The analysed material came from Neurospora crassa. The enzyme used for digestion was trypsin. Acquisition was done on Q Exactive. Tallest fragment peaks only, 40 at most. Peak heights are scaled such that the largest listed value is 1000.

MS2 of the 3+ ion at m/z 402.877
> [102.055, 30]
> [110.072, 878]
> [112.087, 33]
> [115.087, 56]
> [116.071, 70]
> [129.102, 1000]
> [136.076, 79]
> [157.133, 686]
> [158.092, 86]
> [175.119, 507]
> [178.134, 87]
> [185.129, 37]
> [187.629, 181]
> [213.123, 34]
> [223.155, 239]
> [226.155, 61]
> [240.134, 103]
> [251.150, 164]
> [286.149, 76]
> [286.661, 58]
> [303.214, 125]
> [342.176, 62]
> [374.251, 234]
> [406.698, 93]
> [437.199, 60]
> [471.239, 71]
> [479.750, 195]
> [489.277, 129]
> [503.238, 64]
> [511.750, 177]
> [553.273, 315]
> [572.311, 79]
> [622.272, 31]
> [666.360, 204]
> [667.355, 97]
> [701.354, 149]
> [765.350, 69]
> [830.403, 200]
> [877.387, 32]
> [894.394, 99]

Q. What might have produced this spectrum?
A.
- AIKEEM(ox)DAKR (99%)

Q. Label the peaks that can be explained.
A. 102.055 immonium E, 112.087 immonium R-NH3, 157.133 a2, 158.092 y1-NH3, 175.119 y1, 185.129 b2, 187.629 y3++, 213.123 b4-NH3++, 303.214 y2, 374.251 y3, 479.750 y8-CH4SO++, 489.277 y4, 503.238 y8-NH3++, 511.750 y8++, 572.311 y5-CH4SO, 701.354 y6-CH4SO, 765.350 y6, 830.403 y7-CH4SO, 894.394 y7

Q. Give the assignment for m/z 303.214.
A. The signal at m/z 303.214 is annotated y2: the last 2 residues (KR), charge 1+.

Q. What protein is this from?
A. Ribosomal protein L19 (NCU05804, Q7S5N9), residues 154 to 163.

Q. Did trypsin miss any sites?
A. Missed sites: 2, after K3 and K9.

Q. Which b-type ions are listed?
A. b2.